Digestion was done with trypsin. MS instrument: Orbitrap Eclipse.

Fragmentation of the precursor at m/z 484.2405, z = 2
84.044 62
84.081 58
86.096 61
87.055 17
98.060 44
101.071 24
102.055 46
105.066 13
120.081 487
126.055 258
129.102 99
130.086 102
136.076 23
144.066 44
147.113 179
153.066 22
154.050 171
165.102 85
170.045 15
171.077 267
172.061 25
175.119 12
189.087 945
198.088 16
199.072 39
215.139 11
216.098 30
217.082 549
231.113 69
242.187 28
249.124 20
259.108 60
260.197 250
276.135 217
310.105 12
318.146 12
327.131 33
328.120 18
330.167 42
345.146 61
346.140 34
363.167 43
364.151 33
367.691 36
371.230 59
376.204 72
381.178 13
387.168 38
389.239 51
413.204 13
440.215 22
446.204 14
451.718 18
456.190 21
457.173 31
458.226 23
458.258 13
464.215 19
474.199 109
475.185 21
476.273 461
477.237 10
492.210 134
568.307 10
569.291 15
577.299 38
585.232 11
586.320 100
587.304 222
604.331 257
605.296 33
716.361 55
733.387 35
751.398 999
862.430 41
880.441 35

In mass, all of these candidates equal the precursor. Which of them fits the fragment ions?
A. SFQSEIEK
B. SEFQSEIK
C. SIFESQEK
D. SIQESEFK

Selected: B, SEFQSEIK.

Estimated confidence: confident
Peaks accounted for: y1 147.113; y2 260.197; y3 389.239; y4 476.273; y5 604.331; y6 751.398; y6^2 376.204; y7 880.441; b2 217.082; b3 364.151; b4 492.210; y1-H2O 129.102; y1-NH3 130.086; y2-H2O 242.187; y3-H2O 371.230; y4-H2O 458.258; y5-H2O 586.320; y5-NH3 587.304; y6-H2O 733.387; y6-NH3^2 367.691; y7-H2O 862.430; b2-H2O 199.072; b3-H2O 346.140; b4-H2O 474.199; b4-NH3 475.185; a2 189.087; a4 464.215; internal QS-H2O 198.088; internal QS 216.098; internal FQ 276.135; internal SEI 330.167; internal FQS 363.167; internal QSEI 458.226; imm. E-H2O 84.044; imm. K-NH3 84.081; imm. L/I 86.096; imm. Q 101.071; imm. E 102.055; imm. F 120.081